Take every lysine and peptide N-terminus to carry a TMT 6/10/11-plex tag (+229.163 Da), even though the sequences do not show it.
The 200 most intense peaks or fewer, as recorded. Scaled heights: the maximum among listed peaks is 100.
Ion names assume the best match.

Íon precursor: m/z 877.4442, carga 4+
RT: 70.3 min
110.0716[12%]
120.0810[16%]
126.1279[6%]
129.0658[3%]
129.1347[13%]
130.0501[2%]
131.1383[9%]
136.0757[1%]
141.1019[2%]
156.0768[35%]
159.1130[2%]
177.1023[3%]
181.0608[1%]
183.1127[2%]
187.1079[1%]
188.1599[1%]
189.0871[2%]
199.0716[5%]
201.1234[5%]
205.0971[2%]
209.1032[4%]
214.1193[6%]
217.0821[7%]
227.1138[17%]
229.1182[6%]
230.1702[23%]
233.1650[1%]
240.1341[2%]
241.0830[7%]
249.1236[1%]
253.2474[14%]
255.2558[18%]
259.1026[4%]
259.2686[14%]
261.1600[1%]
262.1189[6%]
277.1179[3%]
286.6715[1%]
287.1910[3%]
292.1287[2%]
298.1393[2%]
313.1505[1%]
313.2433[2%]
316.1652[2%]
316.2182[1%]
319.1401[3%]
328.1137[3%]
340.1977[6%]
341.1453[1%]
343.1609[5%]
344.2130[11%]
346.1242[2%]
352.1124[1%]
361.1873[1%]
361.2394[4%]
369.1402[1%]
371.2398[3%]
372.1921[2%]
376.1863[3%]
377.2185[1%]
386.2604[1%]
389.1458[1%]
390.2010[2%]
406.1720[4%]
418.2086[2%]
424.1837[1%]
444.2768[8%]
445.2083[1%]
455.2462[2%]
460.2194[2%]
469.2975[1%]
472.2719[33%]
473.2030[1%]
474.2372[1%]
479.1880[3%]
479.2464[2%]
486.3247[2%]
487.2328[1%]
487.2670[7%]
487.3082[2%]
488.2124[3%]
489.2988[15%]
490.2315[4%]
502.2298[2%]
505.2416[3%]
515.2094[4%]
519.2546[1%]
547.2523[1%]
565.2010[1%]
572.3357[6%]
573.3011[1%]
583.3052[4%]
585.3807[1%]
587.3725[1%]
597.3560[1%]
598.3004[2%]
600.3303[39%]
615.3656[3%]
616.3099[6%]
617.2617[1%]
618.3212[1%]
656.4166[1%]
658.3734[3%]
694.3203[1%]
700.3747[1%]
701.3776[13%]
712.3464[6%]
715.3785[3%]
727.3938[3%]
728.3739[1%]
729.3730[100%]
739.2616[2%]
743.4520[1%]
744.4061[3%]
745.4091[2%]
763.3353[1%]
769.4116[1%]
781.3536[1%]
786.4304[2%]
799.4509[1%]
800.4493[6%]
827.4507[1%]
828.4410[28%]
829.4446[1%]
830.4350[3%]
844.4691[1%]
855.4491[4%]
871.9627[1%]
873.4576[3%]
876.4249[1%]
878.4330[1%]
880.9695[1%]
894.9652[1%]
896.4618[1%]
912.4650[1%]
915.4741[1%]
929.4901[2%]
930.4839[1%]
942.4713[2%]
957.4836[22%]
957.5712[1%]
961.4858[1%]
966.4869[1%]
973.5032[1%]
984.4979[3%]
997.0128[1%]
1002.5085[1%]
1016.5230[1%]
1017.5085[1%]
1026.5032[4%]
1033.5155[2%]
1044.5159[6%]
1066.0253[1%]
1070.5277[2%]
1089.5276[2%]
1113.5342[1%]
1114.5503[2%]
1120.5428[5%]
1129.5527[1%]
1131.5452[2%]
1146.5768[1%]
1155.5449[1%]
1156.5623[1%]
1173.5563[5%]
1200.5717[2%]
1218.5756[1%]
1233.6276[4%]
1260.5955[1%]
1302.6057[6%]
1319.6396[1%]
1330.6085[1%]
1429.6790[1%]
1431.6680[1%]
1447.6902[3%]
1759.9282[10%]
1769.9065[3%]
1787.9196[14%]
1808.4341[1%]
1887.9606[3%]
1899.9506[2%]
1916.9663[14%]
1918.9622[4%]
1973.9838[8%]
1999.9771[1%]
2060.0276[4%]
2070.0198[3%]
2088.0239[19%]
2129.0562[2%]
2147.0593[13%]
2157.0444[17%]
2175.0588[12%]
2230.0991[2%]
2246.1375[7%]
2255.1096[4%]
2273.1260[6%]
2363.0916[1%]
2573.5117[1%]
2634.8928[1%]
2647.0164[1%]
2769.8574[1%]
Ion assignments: [(156.0768, "y1"), (227.1138, "y2"), (340.1977, "y3"), (487.2670, "y4"), (616.3099, "y5"), (715.3785, "y6"), (1033.5155, "y9"), (1120.5428, "y10"), (1233.6276, "y11"), (287.1910, "b1"), (344.2130, "b2"), (472.2719, "b3"), (600.3303, "b4"), (729.3730, "b5"), (828.4410, "b6"), (957.4836, "b7"), (1044.5159, "b8"), (1173.5563, "b9"), (1302.6057, "b10"), (1787.9196, "b12"), (1916.9663, "b13"), (1973.9838, "b14"), (2088.0239, "b15"), (2175.0588, "b16"), (209.1032, "y2-H2O"), (598.3004, "y5-H2O"), (455.2462, "b3-NH3"), (583.3052, "b4-NH3"), (712.3464, "b5-NH3"), (1026.5032, "b8-H2O"), (1155.5449, "b9-H2O"), (1769.9065, "b12-H2O"), (1899.9506, "b13-NH3"), (2070.0198, "b15-H2O"), (2157.0444, "b16-H2O"), (316.2182, "a2"), (444.2768, "a3"), (572.3357, "a4"), (701.3776, "a5"), (800.4493, "a6"), (929.4901, "a7"), (1016.5230, "a8"), (1759.9282, "a12"), (2060.0276, "a15"), (2147.0593, "a16"), (159.1130, "internal-SV-CO"), (177.1023, "internal-GF-CO"), (183.1127, "internal-LS-H2O"), (187.1079, "internal-SV"), (189.0871, "internal-ES-CO"), (199.0716, "internal-ES-H2O"), (201.1234, "internal-LS"), (205.0971, "internal-GF"), (214.1193, "internal-NV"), (217.0821, "internal-ES"), (229.1182, "internal-EV"), (233.1650, "internal-FL-CO"), (249.1236, "internal-EF-CO"), (259.1026, "internal-GNS"), (261.1600, "internal-FL"), (262.1189, "internal-FN"), (277.1179, "internal-EF"), (292.1287, "internal-SGF"), (319.1401, "internal-GFN"), (328.1137, "internal-ESE-H2O"), (343.1609, "internal-NVE"), (346.1242, "internal-ESE"), (361.1873, "internal-FNV"), (372.1921, "internal-EFL-H2O"), (376.1863, "internal-VEF"), (390.2010, "internal-EFL"), (406.1720, "internal-SGFN"), (418.2086, "internal-GFNV"), (469.2975, "internal-KE-H2O"), (486.3247, "internal-QK"), (487.3082, "internal-KE"), (490.2315, "internal-FNVE"), (597.3560, "internal-EQK-H2O"), (615.3656, "internal-EQK"), (658.3734, "internal-KEGN"), (744.4061, "internal-EEQK"), (110.0716, "immonium H"), (120.0810, "immonium F"), (230.1702, "cleaved tag"), (126.1279, "tag reporter"), (129.1347, "tag reporter"), (131.1383, "tag reporter"), (745.4091, "internal-EEQK M+1"), (829.4446, "b6 M+1")]
Proposed sequence: GGQQEVESEEQKEGNSVLSGFNVEFLAH - 99%
Mods: only the fixed ones | Precursor error: +3.1 ppm | Matched intensity: 74% | Protein's organism: Pisum sativum | Termini: one end was not made by the enzyme | Residues whose order the peaks leave open: Q11-K12, G20-N22

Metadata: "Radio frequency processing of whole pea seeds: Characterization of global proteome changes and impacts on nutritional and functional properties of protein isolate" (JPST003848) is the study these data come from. The material is from Lathyrus oleraceus subsp. oleraceus. Experimental condition: material: seed protein isolate. The protease used was trypsin. What were the spectra measured on? Q Exactive.